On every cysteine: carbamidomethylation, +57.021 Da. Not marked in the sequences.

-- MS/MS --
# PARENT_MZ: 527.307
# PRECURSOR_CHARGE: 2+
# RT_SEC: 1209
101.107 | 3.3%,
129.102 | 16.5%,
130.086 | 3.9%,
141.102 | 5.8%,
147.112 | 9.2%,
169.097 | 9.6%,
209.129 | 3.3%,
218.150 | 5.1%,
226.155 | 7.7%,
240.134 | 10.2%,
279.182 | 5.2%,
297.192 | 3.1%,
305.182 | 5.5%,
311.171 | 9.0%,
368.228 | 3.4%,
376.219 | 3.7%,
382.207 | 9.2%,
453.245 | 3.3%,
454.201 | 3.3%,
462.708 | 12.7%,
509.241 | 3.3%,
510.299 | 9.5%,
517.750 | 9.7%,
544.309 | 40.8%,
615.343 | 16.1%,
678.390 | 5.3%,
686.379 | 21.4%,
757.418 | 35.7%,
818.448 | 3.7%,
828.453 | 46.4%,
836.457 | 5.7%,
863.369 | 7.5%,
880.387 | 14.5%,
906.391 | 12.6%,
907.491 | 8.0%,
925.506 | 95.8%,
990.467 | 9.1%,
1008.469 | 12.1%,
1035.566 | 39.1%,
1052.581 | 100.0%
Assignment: KPAAAAPAASAK (99%)
Modified residues: none | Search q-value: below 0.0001 | Stretches of unproven order: P7-A8
Fragment annotation: 925.506 is y11+; 828.453 is y10+; 544.309 is y6+; 757.418 is y9+; 686.379 is y8+; 129.102 is y1-H2O+; 615.343 is y7+; 240.134 is int PAA; 169.097 is int PA; 510.299 is b6+; 382.207 is int PAAAA; 147.112 is y1+; 311.171 is int PAAA; 907.491 is b11+; 226.155 is b2+; 141.102 is int PA-CO; 836.457 is b10+; 305.182 is y3+; 678.390 is b8+; 279.182 is b3-H2O+; 218.150 is y2+; 130.086 is y1-NH3+; 376.219 is y4+; 818.448 is b10-H2O+; 368.228 is b4+; 101.107 is a1+; 209.129 is b2-NH3+; 297.192 is b3+

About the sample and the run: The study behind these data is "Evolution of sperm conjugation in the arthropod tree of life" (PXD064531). Sample conditions: organism: Cuerna striata; material: spermatostyles (pooled from several males); extract: SDS-PAGE gel slice, in-gel tryptic digest; fraction: gel slice 3. Protease for the digest: trypsin. Spectra were acquired on Orbitrap Fusion Lumos.